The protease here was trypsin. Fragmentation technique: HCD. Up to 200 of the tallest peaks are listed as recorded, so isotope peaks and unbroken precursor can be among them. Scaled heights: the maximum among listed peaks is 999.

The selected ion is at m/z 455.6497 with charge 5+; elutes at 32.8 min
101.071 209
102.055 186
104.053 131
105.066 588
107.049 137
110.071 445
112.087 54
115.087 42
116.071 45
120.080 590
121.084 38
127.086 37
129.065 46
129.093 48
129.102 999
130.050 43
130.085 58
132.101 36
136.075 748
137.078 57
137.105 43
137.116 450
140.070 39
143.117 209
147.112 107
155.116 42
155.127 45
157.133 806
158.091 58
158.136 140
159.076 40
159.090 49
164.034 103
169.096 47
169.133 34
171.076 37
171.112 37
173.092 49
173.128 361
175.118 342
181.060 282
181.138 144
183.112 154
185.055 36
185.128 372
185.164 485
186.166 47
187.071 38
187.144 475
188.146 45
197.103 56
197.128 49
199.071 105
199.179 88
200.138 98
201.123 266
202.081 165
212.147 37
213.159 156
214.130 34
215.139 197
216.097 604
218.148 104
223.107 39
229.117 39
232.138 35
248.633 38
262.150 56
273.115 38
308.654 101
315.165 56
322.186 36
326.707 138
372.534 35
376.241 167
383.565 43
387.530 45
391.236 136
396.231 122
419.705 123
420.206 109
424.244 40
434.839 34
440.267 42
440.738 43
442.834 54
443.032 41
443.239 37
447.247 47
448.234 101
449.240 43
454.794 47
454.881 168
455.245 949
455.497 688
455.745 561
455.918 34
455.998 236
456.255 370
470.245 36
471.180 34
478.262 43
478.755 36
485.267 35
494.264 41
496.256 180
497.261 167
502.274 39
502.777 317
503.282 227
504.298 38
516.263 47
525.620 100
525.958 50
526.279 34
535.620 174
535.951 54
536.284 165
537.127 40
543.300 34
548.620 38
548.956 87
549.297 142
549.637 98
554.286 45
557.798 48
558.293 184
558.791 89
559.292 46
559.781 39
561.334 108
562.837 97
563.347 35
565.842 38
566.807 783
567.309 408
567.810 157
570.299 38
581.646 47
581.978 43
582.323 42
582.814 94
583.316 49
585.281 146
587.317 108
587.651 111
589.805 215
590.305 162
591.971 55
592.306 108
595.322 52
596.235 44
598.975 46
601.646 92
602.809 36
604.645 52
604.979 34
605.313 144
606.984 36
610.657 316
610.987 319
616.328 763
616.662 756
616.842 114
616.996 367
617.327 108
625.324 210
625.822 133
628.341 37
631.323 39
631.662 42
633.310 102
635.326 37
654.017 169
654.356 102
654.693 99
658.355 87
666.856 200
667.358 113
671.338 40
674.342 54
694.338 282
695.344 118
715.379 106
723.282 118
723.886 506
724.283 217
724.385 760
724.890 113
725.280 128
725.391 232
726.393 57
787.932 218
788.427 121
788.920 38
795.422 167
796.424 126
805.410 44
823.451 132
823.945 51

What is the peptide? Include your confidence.
SQVISNAKNTVQGFKRFHGR
Confidence: high, 99%
Could also be: none

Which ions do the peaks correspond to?
imm Q (101.071), imm H (110.071), imm R-NH3 (112.087), imm F (120.080), imm F+i (121.084), y1-NH3 (158.091), y1 (175.118), b2-NH3 (199.071), y2-H2O (214.130), b2 (216.097), y2 (232.138), int. SNA (273.115), b3 (315.165), y8-NH3(2+) (494.264), y8(2+) (502.777), y8(2+)+i (503.282), y4 (516.263), y13(3+) (525.620), y13(3+)+i (525.958), y9-NH3(2+) (558.293), y9-NH3(2+)+i (558.791), y9-NH3(2+)+2i (559.292), y9(2+) (566.807), y9(2+)+i (567.309), y9(2+)+2i (567.810), y15(3+) (587.317), y15(3+)+i (587.651), y16(3+) (616.328), y16(3+)+i (616.662), y16(3+)+2i (616.996), y16(3+)+3i (617.327), y17(3+) (654.017), y17(3+)+i (654.356), y17(3+)+2i (654.693), y11-NH3(2+) (658.355), y12-NH3(2+) (715.379), y12(2+) (723.886), y12(2+)+i (724.385), y12(2+)+2i (724.890), y13(2+) (787.932), y13(2+)+i (788.427), y14(2+) (823.451)

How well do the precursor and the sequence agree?
Since the calculated m/z is 455.6501, the error works out to -0.9 ppm.

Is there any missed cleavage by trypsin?
3, on the C-terminal side of K8, K15 and R16.

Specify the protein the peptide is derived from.
Heat shock 70 kDa protein 4 (HSPA4, P34932), residues 54 to 73.